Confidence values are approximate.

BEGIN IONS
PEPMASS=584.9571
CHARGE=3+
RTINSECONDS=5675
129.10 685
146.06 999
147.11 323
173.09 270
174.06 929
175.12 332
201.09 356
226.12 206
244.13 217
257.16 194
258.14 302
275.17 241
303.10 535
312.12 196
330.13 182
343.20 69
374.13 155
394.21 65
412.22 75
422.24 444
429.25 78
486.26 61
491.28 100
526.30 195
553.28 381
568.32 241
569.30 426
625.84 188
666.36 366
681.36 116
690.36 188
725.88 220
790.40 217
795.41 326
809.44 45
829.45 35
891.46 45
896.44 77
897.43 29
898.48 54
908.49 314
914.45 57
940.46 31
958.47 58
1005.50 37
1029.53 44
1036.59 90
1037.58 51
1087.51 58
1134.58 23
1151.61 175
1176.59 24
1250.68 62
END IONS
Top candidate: [+42.0106]-MEAEVDKLELMFQK (confidence 0.99)
Formula: C77H125N17O25S2 | Error: +1.2 ppm | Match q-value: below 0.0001 | Protein: SKA complex subunit 2 (Ska2, Q9CR46) | Organism: Mus musculus | Residues the ladder does not order: none
Identified fragments:
129.10 → y1-18
146.06 → a1
147.11 → y1
173.09 → int EA-28
174.06 → b1
201.09 → int EA
244.13 → int DK
257.16 → y2-18
258.14 → y2-17
275.17 → y2
303.10 → b2
312.12 → int EAE-18
330.13 → int EAE
343.20 → int VDK
374.13 → b3
422.24 → y3
486.26 → int DKLE
553.28 → y4
625.84 → y10^2
666.36 → y5
681.36 → y11-18^2
690.36 → y11^2
725.88 → y12^2
790.40 → y13^2
795.41 → y6
891.46 → y7-17
908.49 → y7
1036.59 → y8
1134.58 → y9-17
1151.61 → y9
1250.68 → y10

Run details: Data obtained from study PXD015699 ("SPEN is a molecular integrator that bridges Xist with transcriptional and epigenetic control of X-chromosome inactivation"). organism=Mus musculus. Recorded for this sample: material: nuclear extract; extract: GFP-trap immunoprecipitate. Enzyme used for proteolysis: trypsin. Tandem mass spectra were obtained on Q Exactive HF-X by means of HCD fragmentation.